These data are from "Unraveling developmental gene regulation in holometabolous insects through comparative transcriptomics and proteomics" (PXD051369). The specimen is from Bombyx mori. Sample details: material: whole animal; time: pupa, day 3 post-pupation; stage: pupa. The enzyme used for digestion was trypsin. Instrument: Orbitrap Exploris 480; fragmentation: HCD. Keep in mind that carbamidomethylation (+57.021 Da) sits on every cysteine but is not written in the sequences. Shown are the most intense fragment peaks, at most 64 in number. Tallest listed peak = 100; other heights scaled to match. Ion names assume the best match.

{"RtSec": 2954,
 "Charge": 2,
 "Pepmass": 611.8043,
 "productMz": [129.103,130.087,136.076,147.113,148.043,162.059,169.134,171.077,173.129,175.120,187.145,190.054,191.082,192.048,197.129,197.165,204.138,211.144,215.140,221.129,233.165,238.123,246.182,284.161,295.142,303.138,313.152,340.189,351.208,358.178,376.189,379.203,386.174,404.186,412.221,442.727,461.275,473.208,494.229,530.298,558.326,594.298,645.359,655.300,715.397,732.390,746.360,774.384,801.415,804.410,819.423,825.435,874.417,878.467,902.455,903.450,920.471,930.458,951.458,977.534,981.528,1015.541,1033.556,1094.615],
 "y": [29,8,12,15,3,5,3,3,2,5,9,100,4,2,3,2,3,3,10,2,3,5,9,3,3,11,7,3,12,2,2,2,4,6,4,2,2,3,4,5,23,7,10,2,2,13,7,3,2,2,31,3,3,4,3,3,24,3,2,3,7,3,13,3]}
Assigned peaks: 147.113 [y1 +K] | 246.182 [y2 +V] | 461.275 [y4 +SQ] | 558.326 [y5 +P] | 645.359 [y6 +S] | 732.390 [y7 +S] | 819.423 [y8 +S] | 920.471 [y9 +T] | 1033.556 [y10 +L] | 190.054 [b1 +(ac)-M(ox)] | 303.138 [b2 +L] | 404.186 [b3 +T] | 129.103 [y1-H2O] | 130.087 [y1-NH3] | 801.415 [y8-H2O] | 902.455 [y9-H2O] | 903.450 [y9-NH3] | 1015.541 [y10-H2O] | 340.189 [b3-CH4SO] | 386.174 [b3-H2O] | 473.208 [b4-H2O] | 162.059 [a1] | 376.189 [a3] | 187.145 [LT-CO internal] | 197.129 [LT-H2O internal] | 215.140 [LT internal] | 295.142 [PSQ-H2O internal] | 313.152 [PSQ internal] | 412.221 [PSQV internal]
Call: (ac)-M(ox)LTSSSPSQVK - 0.99
Elemental formula: C50H87N13O20S
Calculated mass: 1221.5911 Da
Precursor error: +2.4 ppm
Intensity explained: 73%
Bond coverage: 9 of 10
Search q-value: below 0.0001
Order not fixed by the main ion series: S8-Q9
Probably co-isolated: KLGVTESYVVK (2+, m/z 611.86): 715.397 [b7] | 825.435 [y7] | 878.467 [b8] | 977.534 [b9] | 981.528 [y9] | 1094.615 [y10]